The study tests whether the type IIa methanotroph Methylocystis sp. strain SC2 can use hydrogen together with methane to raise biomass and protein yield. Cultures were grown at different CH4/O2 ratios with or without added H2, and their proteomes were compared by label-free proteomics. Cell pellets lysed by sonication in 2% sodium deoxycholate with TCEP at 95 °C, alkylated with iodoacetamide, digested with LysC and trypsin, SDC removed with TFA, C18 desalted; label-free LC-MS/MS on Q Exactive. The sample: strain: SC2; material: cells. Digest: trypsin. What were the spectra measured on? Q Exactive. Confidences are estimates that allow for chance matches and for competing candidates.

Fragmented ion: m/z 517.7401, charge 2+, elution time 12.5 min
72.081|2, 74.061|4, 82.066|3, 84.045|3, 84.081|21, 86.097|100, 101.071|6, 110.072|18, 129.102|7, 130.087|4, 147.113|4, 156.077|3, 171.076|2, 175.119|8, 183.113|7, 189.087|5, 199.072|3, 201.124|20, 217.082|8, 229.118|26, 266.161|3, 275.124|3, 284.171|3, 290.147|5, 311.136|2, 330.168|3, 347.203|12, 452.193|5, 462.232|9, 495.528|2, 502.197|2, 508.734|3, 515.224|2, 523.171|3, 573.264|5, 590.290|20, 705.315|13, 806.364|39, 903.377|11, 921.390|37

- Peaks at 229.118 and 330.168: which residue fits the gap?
  Gap 101.050: threonine (T), residue mass 101.048.

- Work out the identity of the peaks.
  175.119,y1
347.203,y3
462.232,y4
590.290,y5
705.315,y6
806.364,y7
921.390,y8
229.118,b2
330.168,b3
573.264,y5-NH3
903.377,y8-H2O
452.193,y8-H2O++
201.124,a2
508.734,p-H2O++
189.087,int(DT-CO)
199.072,int(DT-H2O)
217.082,int(DT)
74.061,immonium T
84.045,immonium Q-NH3
86.097,immonium L/I
101.071,immonium Q

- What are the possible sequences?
  1. IDTDQDTAR, probability 99%

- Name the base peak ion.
  Ion immonium L/I is the peak at m/z 86.097: the immonium ion of leucine or isoleucine.

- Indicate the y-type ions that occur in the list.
  y1, y3, y4, y5, y6, y7 and y8.

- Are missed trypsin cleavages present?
  It has none.

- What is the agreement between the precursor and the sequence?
  -1.9 ppm, based on a calculated m/z of 517.7411.